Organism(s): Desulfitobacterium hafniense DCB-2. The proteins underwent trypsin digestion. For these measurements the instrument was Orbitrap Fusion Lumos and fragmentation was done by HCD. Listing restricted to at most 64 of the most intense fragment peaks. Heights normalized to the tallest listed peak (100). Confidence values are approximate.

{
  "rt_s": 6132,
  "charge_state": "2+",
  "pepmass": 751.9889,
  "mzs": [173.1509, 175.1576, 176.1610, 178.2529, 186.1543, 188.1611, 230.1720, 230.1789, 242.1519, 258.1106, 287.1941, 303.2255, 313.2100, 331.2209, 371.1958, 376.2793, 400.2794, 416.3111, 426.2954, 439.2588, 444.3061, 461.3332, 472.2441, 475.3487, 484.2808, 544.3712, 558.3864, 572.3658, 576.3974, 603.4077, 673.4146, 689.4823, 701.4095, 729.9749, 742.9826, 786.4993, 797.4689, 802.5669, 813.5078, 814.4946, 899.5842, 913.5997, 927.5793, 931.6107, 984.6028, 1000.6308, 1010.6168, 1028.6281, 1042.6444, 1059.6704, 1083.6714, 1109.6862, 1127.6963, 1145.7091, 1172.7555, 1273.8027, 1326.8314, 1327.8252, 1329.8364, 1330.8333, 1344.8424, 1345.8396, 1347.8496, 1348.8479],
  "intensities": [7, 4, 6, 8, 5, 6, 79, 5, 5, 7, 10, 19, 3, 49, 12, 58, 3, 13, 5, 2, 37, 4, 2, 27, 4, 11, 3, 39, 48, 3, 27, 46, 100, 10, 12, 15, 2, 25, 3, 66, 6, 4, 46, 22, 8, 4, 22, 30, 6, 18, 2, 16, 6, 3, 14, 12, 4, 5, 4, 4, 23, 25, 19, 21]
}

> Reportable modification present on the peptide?
Yes. On the peptide: a TMT 6/10/11-plex tag on the N-terminus and a TMT 6/10/11-plex tag on K9.

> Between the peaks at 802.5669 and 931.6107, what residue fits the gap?
A residue mass of 129.0426, that of glutamate (E), matches the observed gap of 129.0438.

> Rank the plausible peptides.
1. (tmt)-TLQEILTVK(tmt) 99%

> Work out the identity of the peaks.
b4+	701.4095
whole tag	230.1720
b5+	814.4946
y1+	376.2793
b1+	331.2209
y3+	576.3974
b6+	927.5793
y4+	689.4823
b3+	572.3658
b2+	444.3061
b7+	1028.6281
a4+	673.4146
y2+	475.3487
y5+	802.5669
b7-H2O+	1010.6168
y6+	931.6107
a1+	303.2255
y7+	1059.6704
b8-H2O+	1109.6862
a5+	786.4993
y8+	1172.7555
a2+	416.3111
int LQE	371.1958
p-H2O++	742.9826
a3+	544.3712
int QE	258.1106
y7-NH3+	1042.6444
b8+	1127.6963
a6+	899.5842
int LQ	242.1519
b2-H2O+	426.2954
y6-H2O+	913.5997
int LQEI	484.2808
a7+	1000.6308
y3-H2O+	558.3864
b5-NH3+	797.4689

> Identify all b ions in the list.
b1, b2, b3, b4, b5, b6, b7 and b8.